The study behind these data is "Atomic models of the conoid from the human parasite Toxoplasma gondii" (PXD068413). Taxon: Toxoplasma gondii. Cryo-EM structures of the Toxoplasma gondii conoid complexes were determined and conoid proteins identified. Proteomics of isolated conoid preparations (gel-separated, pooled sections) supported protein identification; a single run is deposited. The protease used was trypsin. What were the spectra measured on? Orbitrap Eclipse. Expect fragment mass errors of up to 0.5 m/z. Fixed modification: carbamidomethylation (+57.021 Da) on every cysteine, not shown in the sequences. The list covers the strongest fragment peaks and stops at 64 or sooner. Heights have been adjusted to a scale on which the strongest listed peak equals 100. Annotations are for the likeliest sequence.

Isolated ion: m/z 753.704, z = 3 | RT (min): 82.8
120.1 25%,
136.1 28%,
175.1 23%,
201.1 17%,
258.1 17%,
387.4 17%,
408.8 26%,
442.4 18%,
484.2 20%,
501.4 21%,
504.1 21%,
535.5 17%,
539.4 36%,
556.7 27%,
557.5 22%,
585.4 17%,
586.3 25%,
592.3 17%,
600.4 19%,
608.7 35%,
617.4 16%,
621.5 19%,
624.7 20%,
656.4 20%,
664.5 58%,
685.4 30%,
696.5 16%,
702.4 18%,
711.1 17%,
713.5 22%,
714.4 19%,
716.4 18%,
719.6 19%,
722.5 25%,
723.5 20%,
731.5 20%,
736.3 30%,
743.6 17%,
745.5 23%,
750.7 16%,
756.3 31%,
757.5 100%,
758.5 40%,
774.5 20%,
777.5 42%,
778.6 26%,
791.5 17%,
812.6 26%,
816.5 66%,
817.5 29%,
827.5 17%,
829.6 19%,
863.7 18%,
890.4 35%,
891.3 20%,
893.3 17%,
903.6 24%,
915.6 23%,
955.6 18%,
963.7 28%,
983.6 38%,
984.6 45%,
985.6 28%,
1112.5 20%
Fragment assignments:
ion	m/z
y1	175.1
a3	258.1
b4	442.4
b5-H2O	539.4
b6	656.4
y5	664.5
b12++	685.4
b7	757.5
b7 13C	758.5
y6	777.5
y6 13C	778.6
y7	890.4
y7 13C	891.3
b9	983.6
b10	1112.5
Call: DGLRDVTPEEQELLDM[Oxidation]INR
Probability correct: 99%
PTMs: oxidation on M16 | Backbone bonds with an ion: 9 of 18